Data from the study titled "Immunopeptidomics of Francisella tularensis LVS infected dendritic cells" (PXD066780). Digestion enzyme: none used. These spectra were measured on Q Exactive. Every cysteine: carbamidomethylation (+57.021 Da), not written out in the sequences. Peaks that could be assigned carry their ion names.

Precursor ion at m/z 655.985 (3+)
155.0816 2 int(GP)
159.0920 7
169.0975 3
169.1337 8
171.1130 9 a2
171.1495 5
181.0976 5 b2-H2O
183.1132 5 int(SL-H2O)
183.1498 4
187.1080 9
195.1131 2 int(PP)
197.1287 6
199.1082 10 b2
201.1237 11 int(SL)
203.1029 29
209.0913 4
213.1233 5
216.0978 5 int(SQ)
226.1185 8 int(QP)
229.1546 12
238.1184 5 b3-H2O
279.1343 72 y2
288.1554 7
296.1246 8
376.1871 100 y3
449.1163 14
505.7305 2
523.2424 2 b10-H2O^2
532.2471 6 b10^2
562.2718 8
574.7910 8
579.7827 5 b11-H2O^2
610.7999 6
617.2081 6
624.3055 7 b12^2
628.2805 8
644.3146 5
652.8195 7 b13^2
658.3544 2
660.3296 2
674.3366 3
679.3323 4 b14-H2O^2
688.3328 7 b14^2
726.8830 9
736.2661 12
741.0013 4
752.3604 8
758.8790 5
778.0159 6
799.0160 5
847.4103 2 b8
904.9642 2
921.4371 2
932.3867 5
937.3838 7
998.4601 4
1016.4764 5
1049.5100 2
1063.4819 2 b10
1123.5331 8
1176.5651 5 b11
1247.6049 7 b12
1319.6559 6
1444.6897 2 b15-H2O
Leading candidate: PTGPPPYHESLAGASQPPY, probability 99%
Explained intensity: 53%
Bonds covered: 9 of 18
Protein: Protein shisa-5 (Shisa5, Q9D7I0)
Residues: 205-223
Measured neutral mass: 1964.933 Da
Order not fixed by the main ion series: P1-T2, G3-H8, E9-S10, S15-Q16, P18-Y19